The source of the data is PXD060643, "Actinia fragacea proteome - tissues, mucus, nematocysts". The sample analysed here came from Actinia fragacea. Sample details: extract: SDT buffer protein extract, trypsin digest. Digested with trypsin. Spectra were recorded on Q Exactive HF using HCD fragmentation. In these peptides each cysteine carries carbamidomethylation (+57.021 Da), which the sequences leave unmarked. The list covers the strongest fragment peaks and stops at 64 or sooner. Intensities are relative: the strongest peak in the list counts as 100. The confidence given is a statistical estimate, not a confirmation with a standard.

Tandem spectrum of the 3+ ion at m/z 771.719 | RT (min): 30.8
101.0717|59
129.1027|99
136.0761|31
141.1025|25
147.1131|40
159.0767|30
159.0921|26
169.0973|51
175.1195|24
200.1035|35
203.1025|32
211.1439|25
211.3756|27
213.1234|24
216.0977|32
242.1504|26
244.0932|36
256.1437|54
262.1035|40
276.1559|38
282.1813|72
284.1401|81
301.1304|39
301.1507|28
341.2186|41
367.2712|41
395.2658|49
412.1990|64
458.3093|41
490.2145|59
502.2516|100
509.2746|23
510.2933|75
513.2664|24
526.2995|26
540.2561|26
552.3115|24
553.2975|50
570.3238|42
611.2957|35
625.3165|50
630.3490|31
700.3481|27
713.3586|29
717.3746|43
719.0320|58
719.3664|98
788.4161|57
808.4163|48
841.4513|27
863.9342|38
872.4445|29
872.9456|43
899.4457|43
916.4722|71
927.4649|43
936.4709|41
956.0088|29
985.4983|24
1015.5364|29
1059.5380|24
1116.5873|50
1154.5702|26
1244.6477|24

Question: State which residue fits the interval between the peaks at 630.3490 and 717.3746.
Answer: The separation is 87.0256, consistent with serine (S) at residue mass 87.0320.

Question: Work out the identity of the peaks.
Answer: 502.2516 y4, 129.1027 y1-H2O, 719.3664 y19³⁺ iso1, 916.4722 y8, 412.1990 int PWQ, 101.0717 imm. Q, 719.0320 y19³⁺, 788.4161 y7, 1116.5873 y10, 808.4163 y15²⁺, 899.4457 y8-NH3, 717.3746 y6, 927.4649 y17-H2O²⁺, 872.9456 y16²⁺ iso1, 936.4709 y17²⁺, 147.1131 y1, 863.9342 y16-NH3²⁺, 276.1559 y2, 611.2957 int PWQQA, 203.1025 y3²⁺, 630.3490 y5, 159.0767 b2, 872.4445 y16²⁺, 713.3586 y13-H2O²⁺, 1015.5364 y9, 301.1507 int QAT, 700.3481 y6-NH3, 540.2561 int PWQQ, 159.0921 imm. W, 1244.6477 y11

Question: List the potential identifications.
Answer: ASPWQQATAQQTVQASKPEEK
Estimated confidence: secure, 99%